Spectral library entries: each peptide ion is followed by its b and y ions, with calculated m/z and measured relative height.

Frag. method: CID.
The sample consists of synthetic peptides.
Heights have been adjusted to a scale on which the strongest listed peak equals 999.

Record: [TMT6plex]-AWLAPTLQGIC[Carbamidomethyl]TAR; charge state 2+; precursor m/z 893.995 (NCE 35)
<peaks>
[1116.583:999] y10
[671.408:519] b4
[600.371:480] b3
[1187.620:460] y11
[487.287:330] b2
[1300.704:220] y12
[1486.783:160] y13
[301.207:130] b1
[459.745:90] y8²⁺
[677.340:60] y6
[805.398:50] y7
[1110.651:50] b8
[982.592:40] b7
[1280.756:40] b10
[869.508:30] b6
[918.483:30] y8
[1019.530:30] y9
[1167.672:30] b9
[1612.872:30] b13
[507.234:20] y4
[1440.787:10] b11
</peaks>

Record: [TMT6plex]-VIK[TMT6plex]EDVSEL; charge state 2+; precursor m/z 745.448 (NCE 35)
<peaks>
[522.329:999] b5²⁺
[679.900:500] b8²⁺
[571.863:170] b6²⁺
[615.379:160] b7²⁺
[464.815:70] b4²⁺
[1161.656:70] y8
[329.239:40] b1
[1048.572:40] y7
[442.323:20] b2
[1043.650:20] b5
[1142.719:10] b6
</peaks>

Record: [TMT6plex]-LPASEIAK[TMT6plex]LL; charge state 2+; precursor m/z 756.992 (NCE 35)
<peaks>
[1170.729:999] y9
[343.254:360] b1
[691.445:340] b9²⁺
[634.903:320] b8²⁺
[673.481:100] y4
[786.565:80] y5
[727.419:70] b5
[602.444:60] y3
[1002.640:60] y7
[840.503:40] b6
[911.540:40] b7
[511.344:30] b3
[585.868:30] y9²⁺
[915.608:30] y6
[1073.677:30] y8
[598.376:20] b4
</peaks>